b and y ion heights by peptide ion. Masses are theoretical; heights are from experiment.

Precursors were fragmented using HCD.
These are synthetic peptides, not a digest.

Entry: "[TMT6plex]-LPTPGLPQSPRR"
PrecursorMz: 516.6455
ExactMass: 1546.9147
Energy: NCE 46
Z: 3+
mz: [175.119, 214.640, 258.156, 322.185, 331.220, 343.254, 370.712, 427.254, 428.273, 440.307, 455.764, 504.291, 515.305, 541.355, 554.815, 603.341, 643.363, 695.429, 740.416, 808.513, 853.500, 910.522, 1007.574]
intensity: [47.0, 2.0, 4.0, 3.0, 1.0, 100.0, 28.0, 3.0, 6.0, 10.0, 2.0, 17.0, 6.0, 55.0, 2.0, 4.0, 6.0, 41.0, 24.0, 4.0, 1.0, 3.0, 8.0]
annotation: ["y1", "y3(2+)", "y4(2+)", "y5(2+)", "y2", "b1", "y6(2+)", "y7(2+)", "y3", "b2", "y8(2+)", "y9(2+)", "y4", "b3", "y10(2+)", "y11(2+)", "y5", "b5", "y6", "b6", "y7", "y8", "y9"]

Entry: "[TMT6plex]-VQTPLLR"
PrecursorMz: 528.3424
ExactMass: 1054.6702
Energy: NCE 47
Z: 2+
mz: [175.119, 288.203, 329.239, 401.287, 457.297, 498.340, 558.345, 599.388, 727.446, 768.482]
intensity: [100.0, 7.0, 31.0, 2.0, 39.0, 11.0, 41.0, 4.0, 3.0, 3.0]
annotation: ["y1", "y2", "b1", "y3", "b2", "y4", "b3", "y5", "y6", "b5"]

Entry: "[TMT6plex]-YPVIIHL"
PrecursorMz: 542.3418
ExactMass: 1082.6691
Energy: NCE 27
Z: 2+
mz: [269.161, 382.245, 393.234, 476.795, 490.286, 495.329, 589.355, 691.450, 702.439, 815.523]
intensity: [86.0, 18.0, 14.0, 92.0, 2.0, 2.0, 18.0, 4.0, 72.0, 100.0]
annotation: ["y2", "y3", "b1", "b6(2+)", "b2", "y4", "b3", "y6", "b4", "b5"]

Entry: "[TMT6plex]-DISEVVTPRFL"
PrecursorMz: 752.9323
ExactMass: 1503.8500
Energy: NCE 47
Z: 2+
mz: [279.170, 345.197, 435.271, 458.281, 532.324, 545.313, 613.851, 633.372, 674.356, 732.440, 773.424, 831.509, 872.493, 960.551, 973.540, 1047.583, 1160.667]
intensity: [8.0, 100.0, 2.0, 22.0, 17.0, 23.0, 1.0, 3.0, 84.0, 3.0, 35.0, 5.0, 8.0, 1.0, 2.0, 6.0, 6.0]
annotation: ["y2", "b1", "y3", "b2", "y4", "b3", "b9(2+)", "y5", "b4", "y6", "b5", "y7", "b6", "y8", "b7", "y9", "y10"]